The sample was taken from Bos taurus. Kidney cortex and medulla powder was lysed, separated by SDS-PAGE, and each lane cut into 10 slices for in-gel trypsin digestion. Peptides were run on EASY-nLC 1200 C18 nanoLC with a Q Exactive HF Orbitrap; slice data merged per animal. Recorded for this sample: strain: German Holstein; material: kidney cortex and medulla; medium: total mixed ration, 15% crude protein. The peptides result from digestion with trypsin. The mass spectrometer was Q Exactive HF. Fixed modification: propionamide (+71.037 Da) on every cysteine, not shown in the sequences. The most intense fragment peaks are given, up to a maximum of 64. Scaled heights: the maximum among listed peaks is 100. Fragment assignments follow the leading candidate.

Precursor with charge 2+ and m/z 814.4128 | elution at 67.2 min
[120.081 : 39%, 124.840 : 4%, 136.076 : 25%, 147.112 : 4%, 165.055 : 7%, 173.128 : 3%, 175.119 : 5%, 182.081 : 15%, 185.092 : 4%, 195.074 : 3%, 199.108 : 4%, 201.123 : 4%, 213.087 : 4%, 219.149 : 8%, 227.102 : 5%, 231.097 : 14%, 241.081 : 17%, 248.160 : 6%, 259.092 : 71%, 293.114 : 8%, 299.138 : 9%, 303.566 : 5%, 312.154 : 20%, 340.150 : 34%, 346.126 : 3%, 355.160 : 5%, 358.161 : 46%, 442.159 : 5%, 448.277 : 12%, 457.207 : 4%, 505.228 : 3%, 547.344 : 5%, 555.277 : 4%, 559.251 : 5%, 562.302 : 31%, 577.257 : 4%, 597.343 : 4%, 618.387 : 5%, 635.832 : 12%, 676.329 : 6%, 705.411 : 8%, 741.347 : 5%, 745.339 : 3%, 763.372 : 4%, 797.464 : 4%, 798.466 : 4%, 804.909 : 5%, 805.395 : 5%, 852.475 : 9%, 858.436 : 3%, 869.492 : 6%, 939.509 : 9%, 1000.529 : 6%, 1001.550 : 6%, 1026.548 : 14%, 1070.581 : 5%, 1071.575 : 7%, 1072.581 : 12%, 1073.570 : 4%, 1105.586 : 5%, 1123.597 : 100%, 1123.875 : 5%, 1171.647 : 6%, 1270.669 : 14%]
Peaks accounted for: 120.08: imm(F) | 147.11: y1 | 173.13: internal-SI-CO | 185.09: internal-PS | 201.12: internal-SI | 231.10: a2 | 241.08: b2-H2O | 248.16: y2 | 259.09: b2 | 340.15: b3-H2O | 358.16: b3 | 448.28: y4 | 505.23: b4 | 547.34: y5 | 562.30: y11 2+ | 577.26: internal-PSSFSA | 618.39: y6 | 635.83: y12 2+ | 705.41: y7 | 852.48: y8 | 939.51: y9 | 1026.55: y10 | 1105.59: y11-H2O | 1123.60: y11 | 1270.67: y12
Possible identities:
1. EEVFPSSFSAVSITK: 99%
Mods: none; Chemical formula: C74H114N16O25; Bonds covered: 12 of 14; Taxon: Bos taurus